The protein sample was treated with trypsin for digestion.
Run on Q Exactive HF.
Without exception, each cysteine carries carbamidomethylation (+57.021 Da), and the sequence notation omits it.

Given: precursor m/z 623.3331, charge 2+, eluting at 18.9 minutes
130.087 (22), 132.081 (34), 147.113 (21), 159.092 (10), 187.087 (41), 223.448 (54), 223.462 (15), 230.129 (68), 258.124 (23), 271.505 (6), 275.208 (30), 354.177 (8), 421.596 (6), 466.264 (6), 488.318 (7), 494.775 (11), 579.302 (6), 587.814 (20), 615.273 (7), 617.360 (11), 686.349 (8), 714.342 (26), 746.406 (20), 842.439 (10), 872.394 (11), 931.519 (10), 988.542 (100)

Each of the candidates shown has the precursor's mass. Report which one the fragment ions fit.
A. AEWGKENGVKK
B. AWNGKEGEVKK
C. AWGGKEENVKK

(C)
b and y ions that find a matching peak: 4 for A, 7 for B and 12 for C.

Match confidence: almost certain
Assigned peaks: [(147.113, "y1"), (275.208, "y2"), (488.318, "y4"), (617.360, "y5"), (746.406, "y6"), (931.519, "y8"), (466.264, "y8++"), (988.542, "y9"), (494.775, "y9++"), (587.814, "y10++"), (258.124, "b2"), (872.394, "b8"), (130.087, "y1-NH3"), (579.302, "y10-NH3++"), (230.129, "a2"), (159.092, "Imm-W")]